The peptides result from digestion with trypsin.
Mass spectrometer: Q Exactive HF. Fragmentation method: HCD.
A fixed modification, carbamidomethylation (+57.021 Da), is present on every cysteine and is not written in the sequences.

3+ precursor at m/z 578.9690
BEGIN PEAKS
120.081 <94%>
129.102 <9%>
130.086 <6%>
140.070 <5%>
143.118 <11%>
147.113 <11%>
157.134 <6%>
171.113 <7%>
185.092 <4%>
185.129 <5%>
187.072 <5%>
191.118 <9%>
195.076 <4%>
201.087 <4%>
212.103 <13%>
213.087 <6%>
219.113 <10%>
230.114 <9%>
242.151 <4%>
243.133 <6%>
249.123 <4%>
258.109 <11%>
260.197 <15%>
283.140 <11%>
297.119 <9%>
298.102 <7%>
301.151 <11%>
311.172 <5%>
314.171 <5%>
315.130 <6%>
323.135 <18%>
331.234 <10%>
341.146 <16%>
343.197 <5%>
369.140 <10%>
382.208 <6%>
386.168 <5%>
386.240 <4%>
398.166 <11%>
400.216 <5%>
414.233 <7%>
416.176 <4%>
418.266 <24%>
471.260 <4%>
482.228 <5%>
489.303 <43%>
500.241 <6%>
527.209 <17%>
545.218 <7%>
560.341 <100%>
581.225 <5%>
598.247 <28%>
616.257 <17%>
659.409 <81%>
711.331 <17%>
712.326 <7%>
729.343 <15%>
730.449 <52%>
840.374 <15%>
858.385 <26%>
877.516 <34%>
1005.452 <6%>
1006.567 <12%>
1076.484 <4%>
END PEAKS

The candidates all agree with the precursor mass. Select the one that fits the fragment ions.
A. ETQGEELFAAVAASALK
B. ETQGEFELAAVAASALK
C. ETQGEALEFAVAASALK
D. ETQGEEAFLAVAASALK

Option C.

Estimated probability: 0.99
Ions assigned: 120.081 = imm F, 129.102 = y1-H2O, 130.086 = y1-NH3, 143.118 = int AV-CO, 147.113 = y1, 157.134 = int AL-CO, 171.113 = int AV, 185.129 = int AL, 187.072 = int GE, 191.118 = int FA-CO, 201.087 = int EA, 212.103 = int TQ-H2O, 213.087 = b2-H2O, 219.113 = int FA, 230.114 = int TQ, 242.151 = int AVA, 243.133 = int LE, 258.109 = int GEA, 260.197 = y2, 297.119 = int QGE-H2O, 301.151 = int AASA, 314.171 = int EAL, 315.130 = int QGE, 331.234 = y3, 341.146 = b3-H2O, 343.197 = int ASAL, 386.168 = int QGEA, 398.166 = b4-H2O, 416.176 = b4, 418.266 = y4, 489.303 = y5, 527.209 = b5-H2O, 545.218 = b5, 560.341 = y6, 598.247 = b6-H2O, 616.257 = b6, 659.409 = y7, 711.331 = b7-H2O, 729.343 = b7, 730.449 = y8, 840.374 = b8-H2O, 858.385 = b8, 877.516 = y9, 1005.452 = b9, 1006.567 = y10, 1076.484 = b10